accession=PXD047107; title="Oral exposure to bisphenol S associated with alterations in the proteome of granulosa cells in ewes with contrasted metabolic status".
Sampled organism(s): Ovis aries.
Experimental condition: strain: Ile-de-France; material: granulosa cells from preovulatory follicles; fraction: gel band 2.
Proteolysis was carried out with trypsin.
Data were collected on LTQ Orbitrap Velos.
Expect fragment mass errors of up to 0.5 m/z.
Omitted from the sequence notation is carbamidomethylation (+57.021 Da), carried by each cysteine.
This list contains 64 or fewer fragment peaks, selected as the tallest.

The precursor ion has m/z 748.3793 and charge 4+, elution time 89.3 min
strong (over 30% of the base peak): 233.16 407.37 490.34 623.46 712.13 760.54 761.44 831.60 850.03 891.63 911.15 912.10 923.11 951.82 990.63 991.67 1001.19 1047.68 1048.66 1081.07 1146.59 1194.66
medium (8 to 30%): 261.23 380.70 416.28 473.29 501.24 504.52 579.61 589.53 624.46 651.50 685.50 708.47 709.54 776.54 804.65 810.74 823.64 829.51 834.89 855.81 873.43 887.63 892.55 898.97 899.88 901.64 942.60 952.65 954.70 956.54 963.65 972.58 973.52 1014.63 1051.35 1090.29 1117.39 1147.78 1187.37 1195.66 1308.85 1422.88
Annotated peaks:
407.37,y3
623.46,y5
760.54,y6
831.60,y7
416.28,y7++
1047.68,y9
1194.66,y10
923.11,y15++
951.82,y16++
1001.19,y17++
1187.37,y21++
834.89,y22+++
1308.85,y23++
261.23,b2
490.34,b4
804.65,b7
891.63,b8
990.63,b9
1146.59,b11
898.97,b16++
473.29,b4-NH3
963.65,b17-H2O++
233.16,a2
712.13,y12++ or b13-H2O++
911.15,y24+++ or b24+++
942.60,y8-H2O or y16-H2O++
972.58,b17++ or b9-H2O
624.46,y5 iso1
892.55,b8 iso1
991.67,b9 iso1
1147.78,b11 iso1
1195.66,y10 iso1
Interpretation: FINDKDASVVGFFKDLFSEAHSEFLK [very high, 99%]
Modified residues: none; Mass error: +0.6 ppm; Intensity explained: 63%; Cleavages seen: 15 of 25; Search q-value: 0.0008; Observed mass: 2989.488 Da